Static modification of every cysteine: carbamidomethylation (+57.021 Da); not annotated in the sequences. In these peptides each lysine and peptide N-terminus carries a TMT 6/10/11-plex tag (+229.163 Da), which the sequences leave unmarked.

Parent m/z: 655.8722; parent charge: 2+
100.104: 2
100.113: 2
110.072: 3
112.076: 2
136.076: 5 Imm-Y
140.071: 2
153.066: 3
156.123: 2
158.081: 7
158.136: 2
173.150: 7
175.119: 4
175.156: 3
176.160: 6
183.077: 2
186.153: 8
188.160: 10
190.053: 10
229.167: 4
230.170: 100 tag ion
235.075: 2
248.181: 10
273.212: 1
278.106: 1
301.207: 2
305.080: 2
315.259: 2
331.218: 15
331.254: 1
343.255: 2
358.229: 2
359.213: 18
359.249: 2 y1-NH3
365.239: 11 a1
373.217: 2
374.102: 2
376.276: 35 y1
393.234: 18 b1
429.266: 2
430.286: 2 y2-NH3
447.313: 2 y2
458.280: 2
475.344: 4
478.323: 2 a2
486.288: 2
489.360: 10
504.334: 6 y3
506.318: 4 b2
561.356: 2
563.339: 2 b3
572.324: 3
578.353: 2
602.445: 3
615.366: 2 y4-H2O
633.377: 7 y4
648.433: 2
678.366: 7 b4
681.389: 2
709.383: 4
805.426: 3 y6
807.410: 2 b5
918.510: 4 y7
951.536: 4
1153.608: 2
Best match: YIGDEGAK (99%)
Monoisotopic mass: 1309.7284 Da
Explained intensity: 54%
Cleavages seen: 7 of 7
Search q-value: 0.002
Neutral mass: 1309.730 Da

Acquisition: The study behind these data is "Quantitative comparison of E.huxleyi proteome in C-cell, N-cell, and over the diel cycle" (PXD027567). The sample analysed here came from Emiliania huxleyi. Protease used: trypsin. Note that the data were acquired on Q Exactive HF with HCD fragmentation.